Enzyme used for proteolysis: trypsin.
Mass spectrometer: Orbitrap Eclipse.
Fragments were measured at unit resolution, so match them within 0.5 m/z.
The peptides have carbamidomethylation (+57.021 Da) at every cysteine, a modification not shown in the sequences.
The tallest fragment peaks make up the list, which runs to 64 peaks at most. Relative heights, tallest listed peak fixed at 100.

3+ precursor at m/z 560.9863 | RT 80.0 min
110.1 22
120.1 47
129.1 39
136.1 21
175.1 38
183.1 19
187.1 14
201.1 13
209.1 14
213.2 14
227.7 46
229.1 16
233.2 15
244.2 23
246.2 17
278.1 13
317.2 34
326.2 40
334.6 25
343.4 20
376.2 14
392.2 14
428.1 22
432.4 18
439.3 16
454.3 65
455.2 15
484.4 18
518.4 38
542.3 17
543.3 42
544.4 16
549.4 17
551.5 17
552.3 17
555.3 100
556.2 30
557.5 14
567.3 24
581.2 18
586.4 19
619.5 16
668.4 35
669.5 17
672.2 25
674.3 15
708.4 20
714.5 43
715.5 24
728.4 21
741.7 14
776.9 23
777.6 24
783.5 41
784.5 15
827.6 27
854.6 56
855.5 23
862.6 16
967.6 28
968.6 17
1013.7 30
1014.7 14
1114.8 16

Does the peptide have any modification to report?
No, there is none to report.

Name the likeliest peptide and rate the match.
{"KPLDLFLADLTHAAR": "99%"}

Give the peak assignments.
y5 = 555.3, y4 or b4 = 454.3, y8 = 854.6, immonium F = 120.1, b4++ or y4++ = 227.7, b6 = 714.5, y7 = 783.5, y1 = 175.1, y14+++ = 518.4, y6 = 668.4, y3 = 317.2, b9 = 1013.7, y5 isotope = 556.2, y9 = 967.6, b7 = 827.6, y12++ = 672.2, b6 isotope = 715.5, b5 = 567.3, y8 isotope = 855.5, y14++ = 776.9, immonium H = 110.1, y8++ = 428.1, y13++ = 728.4, y9++ = 484.4, y9 isotope = 968.6, y2 = 246.2, y6 isotope = 669.5, y10 = 1114.8, y2-NH3 = 229.1, y7 isotope = 784.5, y7++ = 392.2, b9 isotope = 1014.7

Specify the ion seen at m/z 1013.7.
The identity of the m/z 1013.7 peak is b9: the first 9 residues (KPLDLFLAD), charge 1+.

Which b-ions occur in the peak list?
b5, b6, b7 and b9.

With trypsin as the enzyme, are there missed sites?
Count: 0.

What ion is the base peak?
m/z 555.3 represents y5, namely the last 5 residues (THAAR), charge 1+.